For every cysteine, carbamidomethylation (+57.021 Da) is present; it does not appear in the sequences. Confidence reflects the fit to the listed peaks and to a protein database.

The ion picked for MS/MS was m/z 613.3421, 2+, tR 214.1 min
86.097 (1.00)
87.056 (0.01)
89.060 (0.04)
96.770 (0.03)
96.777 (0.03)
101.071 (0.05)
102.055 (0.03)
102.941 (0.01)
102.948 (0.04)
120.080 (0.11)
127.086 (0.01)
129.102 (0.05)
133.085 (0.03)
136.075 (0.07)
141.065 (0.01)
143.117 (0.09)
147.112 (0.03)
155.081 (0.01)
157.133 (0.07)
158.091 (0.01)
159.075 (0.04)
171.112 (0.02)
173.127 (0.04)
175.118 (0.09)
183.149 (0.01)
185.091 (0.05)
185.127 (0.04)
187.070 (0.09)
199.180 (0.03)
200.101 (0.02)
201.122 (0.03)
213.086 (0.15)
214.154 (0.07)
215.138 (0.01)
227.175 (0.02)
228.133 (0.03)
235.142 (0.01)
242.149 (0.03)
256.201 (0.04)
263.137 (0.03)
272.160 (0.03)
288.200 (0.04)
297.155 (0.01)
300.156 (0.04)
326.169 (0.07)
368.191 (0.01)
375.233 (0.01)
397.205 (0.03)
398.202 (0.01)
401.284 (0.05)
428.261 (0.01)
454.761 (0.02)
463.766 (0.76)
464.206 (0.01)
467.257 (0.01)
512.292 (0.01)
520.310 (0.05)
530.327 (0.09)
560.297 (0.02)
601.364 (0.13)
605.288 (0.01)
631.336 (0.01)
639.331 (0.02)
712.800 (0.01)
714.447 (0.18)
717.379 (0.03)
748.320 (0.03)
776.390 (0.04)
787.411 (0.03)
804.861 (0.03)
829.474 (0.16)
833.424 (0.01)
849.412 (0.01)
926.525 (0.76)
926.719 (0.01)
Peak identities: 175.118 is y1 +R | 288.200 is y2 +I | 401.284 is y3 +L | 530.327 is y4 +E | 601.364 is y5 +A | 714.447 is y6 +L | 829.474 is y7 +D | 926.525 is y8 +P | 463.766 is y8(2+) | 520.310 is y9(2+) +I | 187.070 is b2 +AD | 300.156 is b3 +I | 397.205 is b4 +P | 158.091 is y1-NH3 | 454.761 is y8-H2O(2+) | 159.075 is a2 | 272.160 is a3 | 157.133 is int LA-CO | 185.091 is int PD-CO | 185.127 is int LA | 199.180 is int LI-CO | 213.086 is int PD | 227.175 is int LI | 326.169 is int DIP | 639.331 is int PDLAEL | 86.097 is L/I immonium | 102.055 is E immonium
Sequences that fit:
1. ADIPDLAELIR [99%]
Chemical formula: C54H92N14O18 | Calculated mass: 1224.6714 Da | Error: -1.4 ppm | Share of listed intensity explained: 76% | Cleavages seen: 9 of 10 | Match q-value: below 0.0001 | Measured neutral mass: 1224.670 Da | Stretches of unproven order: A1-D2

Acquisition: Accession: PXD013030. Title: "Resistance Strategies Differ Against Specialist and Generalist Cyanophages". Sample details: organism: Synechococcus; treatment: cyanophage infection. The digest was prepared with trypsin. MS instrument: Q Exactive | fragmentation: HCD.